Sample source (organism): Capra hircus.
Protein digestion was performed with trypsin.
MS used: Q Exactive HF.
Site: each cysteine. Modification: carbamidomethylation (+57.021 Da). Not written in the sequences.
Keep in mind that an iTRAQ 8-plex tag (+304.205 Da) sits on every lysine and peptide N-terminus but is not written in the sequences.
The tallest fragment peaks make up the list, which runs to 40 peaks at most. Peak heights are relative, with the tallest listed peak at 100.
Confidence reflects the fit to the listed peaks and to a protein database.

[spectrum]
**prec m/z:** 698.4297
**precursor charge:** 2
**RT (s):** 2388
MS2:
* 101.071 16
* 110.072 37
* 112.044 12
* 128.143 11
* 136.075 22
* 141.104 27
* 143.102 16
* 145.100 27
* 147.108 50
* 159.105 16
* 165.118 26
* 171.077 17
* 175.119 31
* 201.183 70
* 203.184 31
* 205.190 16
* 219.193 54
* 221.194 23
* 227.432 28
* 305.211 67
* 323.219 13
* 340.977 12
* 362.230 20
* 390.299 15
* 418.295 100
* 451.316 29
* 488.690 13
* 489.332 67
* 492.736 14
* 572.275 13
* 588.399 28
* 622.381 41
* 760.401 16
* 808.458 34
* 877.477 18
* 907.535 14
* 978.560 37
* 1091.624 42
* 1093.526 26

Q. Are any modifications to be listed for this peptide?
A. No reportable modification.

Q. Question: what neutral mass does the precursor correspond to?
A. First m/z − 1.00728, then × 2: 1394.845 Da.

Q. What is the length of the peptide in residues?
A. 7 amino acid residues.

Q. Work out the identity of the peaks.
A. 451.316 [y1], 622.381 [y3], 808.458 [y4], 907.535 [y5], 978.560 [y6], 418.295 [b1], 489.332 [b2], 588.399 [b3], 390.299 [a1], 305.211 [whole tag]

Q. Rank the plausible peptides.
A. LAVWGNK (confidence 95%)

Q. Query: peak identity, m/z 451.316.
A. That peak, m/z 451.316, is y1: the last residue (K), charge 1+.

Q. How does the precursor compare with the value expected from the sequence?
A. The m/z calculates to 698.4320, so the error is -3.4 ppm.

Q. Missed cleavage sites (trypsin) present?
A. None.